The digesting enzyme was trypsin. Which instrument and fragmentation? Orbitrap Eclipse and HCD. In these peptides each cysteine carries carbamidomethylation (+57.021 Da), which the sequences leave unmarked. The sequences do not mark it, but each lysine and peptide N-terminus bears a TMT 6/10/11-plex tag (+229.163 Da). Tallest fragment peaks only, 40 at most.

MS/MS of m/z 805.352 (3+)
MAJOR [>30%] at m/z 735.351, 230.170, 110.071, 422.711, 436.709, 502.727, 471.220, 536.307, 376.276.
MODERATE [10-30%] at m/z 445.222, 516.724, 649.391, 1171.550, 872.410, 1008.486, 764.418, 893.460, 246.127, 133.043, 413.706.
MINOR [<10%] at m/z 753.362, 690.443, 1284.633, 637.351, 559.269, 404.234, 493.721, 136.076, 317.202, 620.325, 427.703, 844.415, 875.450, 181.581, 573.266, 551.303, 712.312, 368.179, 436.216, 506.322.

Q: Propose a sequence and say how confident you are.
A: SSFS[Phospho]DHCIYDEDICK
Est. probability: 0.99

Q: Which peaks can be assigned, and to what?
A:
| m/z | ion |
|---|---|
| 735.351 | b5-98 |
| 230.170 | intact tag |
| 110.071 | H immonium |
| 436.709 | b6-98^2 |
| 536.307 | y2 |
| 376.276 | y1 |
| 516.724 | b7-98^2 |
| 649.391 | y3 |
| 1171.550 | y7 |
| 872.410 | b6-98 |
| 1008.486 | y6 |
| 764.418 | y4 |
| 893.460 | y5 |
| 133.043 | C(cam) immonium |
| 1284.633 | y8 |
| 404.234 | b2 |
| 136.076 | Y immonium |
| 317.202 | b1 |
| 620.325 | b4-98 |
| 875.450 | y5-18 |
| 573.266 | b8-98^2 |
| 551.303 | b3 |
| 712.312 | b10-98^2 |

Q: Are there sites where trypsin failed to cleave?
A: No missed sites.

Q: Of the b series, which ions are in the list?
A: b1, b2 and b3.

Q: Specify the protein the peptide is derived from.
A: Uncharacterized protein (PF3D7_0806100, A0A143ZXM1), residues 132 to 146.

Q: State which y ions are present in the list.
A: y1, y2, y3, y4, y5, y6, y7 and y8.